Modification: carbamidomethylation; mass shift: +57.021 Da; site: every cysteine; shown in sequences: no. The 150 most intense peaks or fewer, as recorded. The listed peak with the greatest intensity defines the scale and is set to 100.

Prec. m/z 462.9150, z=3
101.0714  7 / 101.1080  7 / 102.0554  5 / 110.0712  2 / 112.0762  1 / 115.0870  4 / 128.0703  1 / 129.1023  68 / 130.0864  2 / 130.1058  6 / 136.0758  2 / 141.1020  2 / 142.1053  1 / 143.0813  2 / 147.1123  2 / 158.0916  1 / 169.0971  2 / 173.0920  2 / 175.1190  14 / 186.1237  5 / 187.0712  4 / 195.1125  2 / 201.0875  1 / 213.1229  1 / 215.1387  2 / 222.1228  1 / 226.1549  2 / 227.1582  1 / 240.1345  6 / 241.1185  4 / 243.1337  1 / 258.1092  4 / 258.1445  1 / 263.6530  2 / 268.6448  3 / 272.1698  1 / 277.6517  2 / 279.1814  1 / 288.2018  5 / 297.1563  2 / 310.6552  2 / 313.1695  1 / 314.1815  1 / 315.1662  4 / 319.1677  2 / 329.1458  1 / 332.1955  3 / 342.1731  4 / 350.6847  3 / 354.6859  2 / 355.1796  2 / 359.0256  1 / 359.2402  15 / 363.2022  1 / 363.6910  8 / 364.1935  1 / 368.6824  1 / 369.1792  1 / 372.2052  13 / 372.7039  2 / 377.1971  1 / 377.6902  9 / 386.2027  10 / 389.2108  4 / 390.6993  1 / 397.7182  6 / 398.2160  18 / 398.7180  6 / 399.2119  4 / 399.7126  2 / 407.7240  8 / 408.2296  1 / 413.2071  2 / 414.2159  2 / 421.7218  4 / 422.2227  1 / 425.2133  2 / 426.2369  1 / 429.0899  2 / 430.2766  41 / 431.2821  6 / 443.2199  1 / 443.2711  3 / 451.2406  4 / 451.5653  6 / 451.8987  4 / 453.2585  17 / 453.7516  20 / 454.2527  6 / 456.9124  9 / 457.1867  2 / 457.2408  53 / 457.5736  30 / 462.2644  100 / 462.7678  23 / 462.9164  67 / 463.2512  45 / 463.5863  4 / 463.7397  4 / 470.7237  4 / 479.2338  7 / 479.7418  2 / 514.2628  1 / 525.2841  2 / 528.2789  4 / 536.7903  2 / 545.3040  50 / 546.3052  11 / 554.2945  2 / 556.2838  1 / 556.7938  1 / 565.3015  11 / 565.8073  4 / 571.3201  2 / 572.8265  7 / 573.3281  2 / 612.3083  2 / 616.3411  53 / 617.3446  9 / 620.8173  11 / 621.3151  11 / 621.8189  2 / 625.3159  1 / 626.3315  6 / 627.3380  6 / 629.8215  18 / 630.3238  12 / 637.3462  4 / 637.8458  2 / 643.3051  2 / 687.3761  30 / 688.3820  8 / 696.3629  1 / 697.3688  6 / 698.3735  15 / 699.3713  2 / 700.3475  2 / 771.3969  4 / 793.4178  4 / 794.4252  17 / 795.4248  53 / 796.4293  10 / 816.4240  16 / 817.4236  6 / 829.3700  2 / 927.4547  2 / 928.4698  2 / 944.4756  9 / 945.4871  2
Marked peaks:
ion	m/z
y1 +R	175.1190
y2 +L	288.2018
y3 +A	359.2402
y4 +A	430.2766
y5 +D	545.3040
y6 +A	616.3411
y7 +A	687.3761
y8 +E	816.4240
y9 +Q	944.4756
y10(2+) +K	536.7903
y11(2+) +G	565.3015
y12(2+) +Q(deam)	629.8215
b2 +KQ(deam)	258.1445
b3 +G	315.1662
b5 +KQ	571.3201
b6(2+) +E	350.6847
b7 +A	771.3969
b7(2+)	386.2027
b8(2+) +A	421.7218
b9(2+) +D	479.2338
y1-17	158.0916
y5-17	528.2789
y9-17	927.4547
y11-17(2+)	556.7938
y12-18(2+)	620.8173
y12-17(2+)	621.3151
b2-18	240.1345
b2-17	241.1185
b3-18	297.1563
b4-17	426.2369
b5-17	554.2945
b5-17(2+)	277.6517
b6-17(2+)	342.1731
b7-18(2+)	377.1971
b7-17(2+)	377.6902
b8-17(2+)	413.2071
b9-17(2+)	470.7237
a1	101.1080
precursor-18(3+)	456.9124
precursor-17(3+)	457.2408
precursor(3+)	462.9164
internal-AA-28	115.0870
internal-AA	143.0813
internal-EA-28	173.0920
internal-GK	186.1237
internal-Q(deam)G	187.0712
internal-EA	201.0875
internal-QE	258.1092
internal-GKQ	314.1815
internal-QEA	329.1458
imm. Q	101.0714
imm. E	102.0554
b8(2+) M+1	422.2227
y4 M+1	431.2821
precursor-17(3+) M+1	457.5736
precursor(3+) M+1	463.2512
precursor(3+) M+2	463.5863
y5 M+1	546.3052
y11(2+) M+1	565.8073
y6 M+1	617.3446
y12-17(2+) M+1	621.8189
y12(2+) M+1	630.3238
y7 M+1	688.3820
y8 M+1	817.4236
y9 M+1	945.4871
Best match: KQ(deam)GKQEAADAALR (high, 99%)
Modified residues: deamidation on Q2
Calculated mass: 1385.7263 Da
Mass error: -2.2 ppm
Share of listed intensity explained: 55%
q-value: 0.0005
Protein match: Double-stranded RNA-specific adenosine deaminase (ADAR, P55265)
Protein's organism: Homo sapiens
Neutral mass: 1385.723 Da
Order not fixed by the main ion series: none

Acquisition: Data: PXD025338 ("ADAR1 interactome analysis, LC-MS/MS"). This one is from Homo sapiens. Proteins were digested with trypsin. Fragmentation was carried out by HCD, with Q Exactive as the instrument.